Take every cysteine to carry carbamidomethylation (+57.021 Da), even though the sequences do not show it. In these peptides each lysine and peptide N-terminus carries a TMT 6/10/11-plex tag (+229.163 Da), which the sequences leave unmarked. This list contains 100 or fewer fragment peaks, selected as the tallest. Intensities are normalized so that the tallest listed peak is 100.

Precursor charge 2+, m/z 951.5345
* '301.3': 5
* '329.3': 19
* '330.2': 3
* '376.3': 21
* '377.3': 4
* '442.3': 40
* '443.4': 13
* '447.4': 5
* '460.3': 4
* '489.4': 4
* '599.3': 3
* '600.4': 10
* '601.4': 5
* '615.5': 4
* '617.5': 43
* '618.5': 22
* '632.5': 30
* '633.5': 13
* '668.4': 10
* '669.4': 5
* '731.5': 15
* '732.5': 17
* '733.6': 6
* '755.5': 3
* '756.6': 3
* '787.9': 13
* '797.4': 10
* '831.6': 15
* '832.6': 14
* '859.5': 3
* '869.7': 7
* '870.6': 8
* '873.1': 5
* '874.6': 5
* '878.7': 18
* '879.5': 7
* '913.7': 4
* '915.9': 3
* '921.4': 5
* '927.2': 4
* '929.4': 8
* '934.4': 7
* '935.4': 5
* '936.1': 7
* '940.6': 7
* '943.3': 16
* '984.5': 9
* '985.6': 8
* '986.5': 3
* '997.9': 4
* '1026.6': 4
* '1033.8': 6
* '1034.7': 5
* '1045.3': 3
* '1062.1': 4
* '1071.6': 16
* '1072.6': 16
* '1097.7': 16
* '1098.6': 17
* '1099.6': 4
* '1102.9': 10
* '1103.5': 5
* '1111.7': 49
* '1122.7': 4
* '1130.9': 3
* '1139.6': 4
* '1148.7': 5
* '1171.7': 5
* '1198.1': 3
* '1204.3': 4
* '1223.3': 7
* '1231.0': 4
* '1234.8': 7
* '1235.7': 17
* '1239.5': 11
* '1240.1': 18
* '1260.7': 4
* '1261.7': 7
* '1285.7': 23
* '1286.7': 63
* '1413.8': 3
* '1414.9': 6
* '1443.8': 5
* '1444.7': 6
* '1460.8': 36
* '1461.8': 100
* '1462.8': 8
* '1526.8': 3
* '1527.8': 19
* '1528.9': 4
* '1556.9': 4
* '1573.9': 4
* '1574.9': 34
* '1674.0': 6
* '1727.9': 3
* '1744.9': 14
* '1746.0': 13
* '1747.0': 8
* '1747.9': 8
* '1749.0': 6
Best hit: VLPESNSDVDQLK
Confidence in the match: 0.99
Close rivals: nothing close
Chemical formula: C77[13C]8H142N18[15N]2O28
Mass error: +1.7 ppm
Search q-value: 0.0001
Protein match: Protection of telomeres protein 1 (POT1, Q9NUX5)
Location: 277-289
Observed mass: 1901.054 Da
Order not fixed by the main ion series: P3-E4, S7-D8
Matched peaks:
301.3 a(1)
329.3 b(1)
376.3 y(1)
377.3 y(1) isotope
442.3 b(2)
443.4 b(2) isotope
489.4 y(2)
600.4 y(3)-NH3
601.4 y(3)-NH3 isotope
617.5 y(3)
618.5 y(3) isotope
668.4 b(4)
669.4 b(4) isotope
732.5 y(4)
733.6 y(4) isotope
755.5 b(5)
831.6 y(5)
869.7 b(6)
1033.8 y(7)
1034.7 y(7) isotope
1071.6 b(8)
1234.8 y(9)
1285.7 b(10)
1413.8 b(11)
1443.8 y(11)-NH3
1460.8 y(11)
1526.8 b(12)
1556.9 y(12)-NH3
1573.9 y(12)

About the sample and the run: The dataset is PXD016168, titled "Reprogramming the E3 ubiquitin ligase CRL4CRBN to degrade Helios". Sampled organism(s): Homo sapiens. Sample conditions: run type: fraction series; strain: Jurkat; material: cells; health: T-cell acute lymphoblastic leukemia cell line; time: 4 hours; tmt channels: vehicle (DMSO) x3, ALV1 1 µM, ALV2 1 µM; fraction: 19. The sample was digested using trypsin. Fragment spectra were generated by CID and measured on Orbitrap Fusion Lumos. MS2 resolution: low (0.5 m/z tolerance).